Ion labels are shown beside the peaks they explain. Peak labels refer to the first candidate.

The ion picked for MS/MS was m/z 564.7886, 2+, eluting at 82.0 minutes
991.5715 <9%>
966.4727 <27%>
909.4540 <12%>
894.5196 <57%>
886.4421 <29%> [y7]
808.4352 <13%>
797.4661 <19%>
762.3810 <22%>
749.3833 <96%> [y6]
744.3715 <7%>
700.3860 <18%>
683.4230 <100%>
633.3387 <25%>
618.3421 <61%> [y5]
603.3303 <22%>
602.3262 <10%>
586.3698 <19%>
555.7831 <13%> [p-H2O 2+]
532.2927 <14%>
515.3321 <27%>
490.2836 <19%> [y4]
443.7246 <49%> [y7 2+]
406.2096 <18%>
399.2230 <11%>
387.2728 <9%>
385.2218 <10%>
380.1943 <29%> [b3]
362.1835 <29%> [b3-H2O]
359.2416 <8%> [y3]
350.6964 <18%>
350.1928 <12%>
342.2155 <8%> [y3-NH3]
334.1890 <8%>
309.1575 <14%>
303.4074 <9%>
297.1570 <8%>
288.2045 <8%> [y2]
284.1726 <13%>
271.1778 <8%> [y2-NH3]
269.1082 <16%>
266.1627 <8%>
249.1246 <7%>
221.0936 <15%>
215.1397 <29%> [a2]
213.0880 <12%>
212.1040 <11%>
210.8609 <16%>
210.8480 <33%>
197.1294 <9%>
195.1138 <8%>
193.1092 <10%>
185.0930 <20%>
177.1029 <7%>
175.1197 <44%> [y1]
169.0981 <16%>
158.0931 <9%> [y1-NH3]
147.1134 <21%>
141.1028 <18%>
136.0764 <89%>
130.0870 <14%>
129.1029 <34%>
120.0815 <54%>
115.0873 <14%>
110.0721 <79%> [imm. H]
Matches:
#1 EIHMQMALR (prob. 99%)
PTMs: none
Chemical formula: C47H81N15O13S2
Calculated monoisotopic mass: 1127.5580 Da
Precursor error: +4.1 ppm
Intensity explained: 35%
Bond coverage: 7 of 8
From protein: Fat-body protein 1 (Fbp1, Q04691)
Taxon: Drosophila melanogaster
Precursor neutral mass: 1127.563 Da

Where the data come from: This one is from Drosophila melanogaster. Digested with trypsin. Fragmentation type: HCD.